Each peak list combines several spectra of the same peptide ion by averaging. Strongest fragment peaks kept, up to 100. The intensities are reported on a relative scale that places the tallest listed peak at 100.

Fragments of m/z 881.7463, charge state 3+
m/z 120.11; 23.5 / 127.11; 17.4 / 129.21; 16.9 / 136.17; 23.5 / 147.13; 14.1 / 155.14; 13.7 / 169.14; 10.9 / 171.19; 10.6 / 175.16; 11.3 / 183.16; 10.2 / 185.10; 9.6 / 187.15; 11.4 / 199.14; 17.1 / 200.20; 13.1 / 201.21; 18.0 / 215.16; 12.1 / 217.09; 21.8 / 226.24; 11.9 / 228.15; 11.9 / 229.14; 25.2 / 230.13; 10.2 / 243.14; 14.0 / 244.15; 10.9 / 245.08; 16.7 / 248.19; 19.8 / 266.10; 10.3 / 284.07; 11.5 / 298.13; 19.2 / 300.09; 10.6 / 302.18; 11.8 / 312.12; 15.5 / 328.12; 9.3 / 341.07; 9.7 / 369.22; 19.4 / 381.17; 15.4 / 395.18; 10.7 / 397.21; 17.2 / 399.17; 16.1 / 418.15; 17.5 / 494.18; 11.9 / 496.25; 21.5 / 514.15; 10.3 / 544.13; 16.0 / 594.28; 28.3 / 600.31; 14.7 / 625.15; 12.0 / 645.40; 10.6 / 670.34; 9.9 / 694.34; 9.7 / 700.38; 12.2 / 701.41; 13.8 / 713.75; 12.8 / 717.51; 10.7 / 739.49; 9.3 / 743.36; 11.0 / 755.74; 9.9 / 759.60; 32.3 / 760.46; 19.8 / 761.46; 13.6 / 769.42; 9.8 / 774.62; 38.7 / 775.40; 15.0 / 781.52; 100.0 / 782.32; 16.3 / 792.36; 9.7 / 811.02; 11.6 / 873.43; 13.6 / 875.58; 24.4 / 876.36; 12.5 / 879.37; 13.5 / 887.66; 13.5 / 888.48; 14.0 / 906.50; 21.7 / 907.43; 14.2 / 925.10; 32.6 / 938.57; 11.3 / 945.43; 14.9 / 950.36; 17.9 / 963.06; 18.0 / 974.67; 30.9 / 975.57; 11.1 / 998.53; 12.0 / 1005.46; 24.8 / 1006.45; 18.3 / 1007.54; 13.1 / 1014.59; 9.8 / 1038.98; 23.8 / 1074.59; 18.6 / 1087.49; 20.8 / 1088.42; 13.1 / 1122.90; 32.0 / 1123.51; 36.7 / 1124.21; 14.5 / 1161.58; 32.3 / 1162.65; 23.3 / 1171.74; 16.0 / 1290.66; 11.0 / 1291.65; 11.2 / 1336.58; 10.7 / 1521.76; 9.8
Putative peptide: DEGPPAEVVEVSTFVHAC[Carbamidomethyl]EGDAVTK
Conf.: 99%
Elemental formula: C113H175N29O42S | Monoisotopic mass: 2642.2170 Da | Intensity explained: 37%
Annotation: 147.13 = y1 | 248.19 = y2 | 418.15 = y4 | 879.37 = y8 | 950.36 = y9 | 1087.49 = y10 | 1521.76 = y14 | 811.02 = y15++ | 875.58 = y16++ | 925.10 = y17++ | 974.67 = y18++ | 1038.98 = y19++ | 1074.59 = y20++ | 1123.51 = y21++ | 1171.74 = y22++ | 781.52 = y22+++ | 245.08 = b2 | 302.18 = b3 | 399.17 = b4 | 496.25 = b5 | 963.06 = b18++ | 701.41 = y7-H2O | 381.17 = b4-H2O | 1005.46 = b10-H2O | 217.09 = a2 | 120.11 = F immonium | 1006.45 = b10-H2O 13C | 1088.42 = y10 13C

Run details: Sample origin: Zea mays. MS2 fragmentation method: HCD. MS2 resolution: low (0.5 m/z tolerance).